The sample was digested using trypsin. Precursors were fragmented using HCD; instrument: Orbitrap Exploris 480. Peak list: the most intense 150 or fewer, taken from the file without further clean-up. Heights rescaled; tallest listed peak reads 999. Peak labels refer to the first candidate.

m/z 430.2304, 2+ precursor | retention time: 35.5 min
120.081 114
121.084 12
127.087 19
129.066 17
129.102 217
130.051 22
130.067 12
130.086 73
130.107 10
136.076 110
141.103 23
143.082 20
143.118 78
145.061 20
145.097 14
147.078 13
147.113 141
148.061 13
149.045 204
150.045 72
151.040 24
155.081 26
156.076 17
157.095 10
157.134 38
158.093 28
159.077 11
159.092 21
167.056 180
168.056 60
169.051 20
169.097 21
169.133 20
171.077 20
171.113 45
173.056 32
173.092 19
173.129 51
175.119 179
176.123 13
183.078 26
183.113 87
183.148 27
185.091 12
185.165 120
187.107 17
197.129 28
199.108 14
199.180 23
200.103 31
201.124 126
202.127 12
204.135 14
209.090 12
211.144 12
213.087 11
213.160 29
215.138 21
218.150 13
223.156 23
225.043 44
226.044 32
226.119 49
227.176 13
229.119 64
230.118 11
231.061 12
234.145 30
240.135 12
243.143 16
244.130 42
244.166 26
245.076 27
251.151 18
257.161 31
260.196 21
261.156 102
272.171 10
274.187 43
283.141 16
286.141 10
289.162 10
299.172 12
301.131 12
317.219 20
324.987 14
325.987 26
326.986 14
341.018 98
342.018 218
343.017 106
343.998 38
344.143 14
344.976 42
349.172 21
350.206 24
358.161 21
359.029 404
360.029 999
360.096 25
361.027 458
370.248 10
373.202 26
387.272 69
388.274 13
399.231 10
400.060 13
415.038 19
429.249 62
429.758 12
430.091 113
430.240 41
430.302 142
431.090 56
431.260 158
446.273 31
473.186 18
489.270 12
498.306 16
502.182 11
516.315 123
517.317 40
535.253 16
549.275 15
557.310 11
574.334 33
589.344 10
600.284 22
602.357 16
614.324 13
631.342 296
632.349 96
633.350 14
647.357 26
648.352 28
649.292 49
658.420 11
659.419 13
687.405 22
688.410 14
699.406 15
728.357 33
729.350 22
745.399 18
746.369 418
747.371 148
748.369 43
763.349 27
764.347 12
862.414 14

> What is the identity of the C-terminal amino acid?
Arginine, i.e. R.

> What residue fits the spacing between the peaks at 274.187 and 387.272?
Spacing 113.085 -> leucine or isoleucine (L/I), residue mass 113.084.

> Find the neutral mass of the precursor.
The calculation (m/z − 1.00728) × 2 returns 858.446 Da.

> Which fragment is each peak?
175.119 [y1 +R] | 274.187 [y2 +V] | 387.272 [y3 +L] | 516.315 [y4 +E] | 631.342 [y5 +D] | 746.369 [y6 +D] | 229.119 [b2 +LD] | 344.143 [b3 +D] | 473.186 [b4 +E] | 158.093 [y1-NH3] | 257.161 [y2-NH3] | 370.248 [y3-NH3] | 498.306 [y4-H2O] | 728.357 [y6-H2O] | 201.124 [a2] | 358.161 [DEL internal] | 176.123 [y1 iso1] | 202.127 [a2 iso1] | 388.274 [y3 iso1] | 517.317 [y4 iso1] | 632.349 [y5 iso1] | 633.350 [y5 iso2] | 747.371 [y6 iso1] | 748.369 [y6 iso2]

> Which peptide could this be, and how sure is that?
LDDELVR [99%]